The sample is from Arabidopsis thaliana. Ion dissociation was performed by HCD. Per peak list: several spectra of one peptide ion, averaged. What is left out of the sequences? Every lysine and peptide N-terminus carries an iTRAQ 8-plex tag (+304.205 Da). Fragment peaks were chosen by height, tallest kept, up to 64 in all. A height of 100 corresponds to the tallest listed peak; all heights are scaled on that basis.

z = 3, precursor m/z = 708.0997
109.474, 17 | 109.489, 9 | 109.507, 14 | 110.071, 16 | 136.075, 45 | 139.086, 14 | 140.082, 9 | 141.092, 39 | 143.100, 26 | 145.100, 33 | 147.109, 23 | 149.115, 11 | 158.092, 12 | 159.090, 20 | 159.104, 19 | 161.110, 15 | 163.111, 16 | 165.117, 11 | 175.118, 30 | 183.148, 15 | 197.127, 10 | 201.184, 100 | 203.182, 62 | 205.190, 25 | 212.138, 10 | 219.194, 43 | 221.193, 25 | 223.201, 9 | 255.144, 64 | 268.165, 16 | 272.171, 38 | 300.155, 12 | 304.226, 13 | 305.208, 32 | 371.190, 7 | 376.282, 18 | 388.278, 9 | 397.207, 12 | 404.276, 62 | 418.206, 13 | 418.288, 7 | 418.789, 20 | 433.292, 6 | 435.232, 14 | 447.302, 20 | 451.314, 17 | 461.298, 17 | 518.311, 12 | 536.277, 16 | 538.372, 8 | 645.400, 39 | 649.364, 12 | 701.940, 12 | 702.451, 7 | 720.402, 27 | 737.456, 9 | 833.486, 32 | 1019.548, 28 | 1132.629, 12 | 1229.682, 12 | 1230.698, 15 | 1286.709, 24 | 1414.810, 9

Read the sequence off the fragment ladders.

Precursor m/z 708.0997 at 3+ works out to 2121.277 Da neutral mass.

Stepping through the y ions from the C-terminus, beginning from water plus a proton (19.018):
y1 175.118: +156.100 = R
y2 272.171: +97.053 = P
y3 435.232: +163.061 = Y
y4 536.277: +101.045 = T
y5 649.364: +113.087 = L/I
y6 720.402: +71.038 = A
y7 833.486: +113.084 = L/I
y 1019.548: +186.062 = a mass that would fit W, or A + D, or E + G
y 1132.629: +113.081 = L/I
y 1229.682: +97.053 = P
y 1286.709: +57.027 = G
From the end of the y ladder to the whole peptide (MH+): 835.58 = a mass that would fit K(+304.21) + V, after taking off the terminal +304.21

Partial sequence: [835.58]GPL[186.062]LALTYPR. Read L as L or I.

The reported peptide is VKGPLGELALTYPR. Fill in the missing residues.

- (itraq8)-VK(itraq8): calculated 835.574, observed 835.58
- GE: calculated 186.064, observed 186.062
Its calculated mass is 2121.277 Da, and the precursor gives 2121.277.

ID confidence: almost certain
Matched peaks:
  136.075 immonium Y
  158.092 y1-NH3
  175.118 y1
  255.144 y2-NH3
  268.165 internal GPL
  272.171 y2
  300.155 internal LGE
  305.208 tag ion
  371.190 internal GELA
  376.282 a1
  397.207 internal PLGE
  404.276 b1
  418.206 y3-NH3
  418.789 b2²⁺
  435.232 y3
  447.302 b3²⁺
  536.277 y4
  645.400 b7²⁺
  649.364 y5
  701.940 b8²⁺
  702.451 b8²⁺ 13C
  720.402 y6
  737.456 b9²⁺
  833.486 y7
  1019.548 y9
  1132.629 y10
  1229.682 y11
  1230.698 y11 13C
  1286.709 y12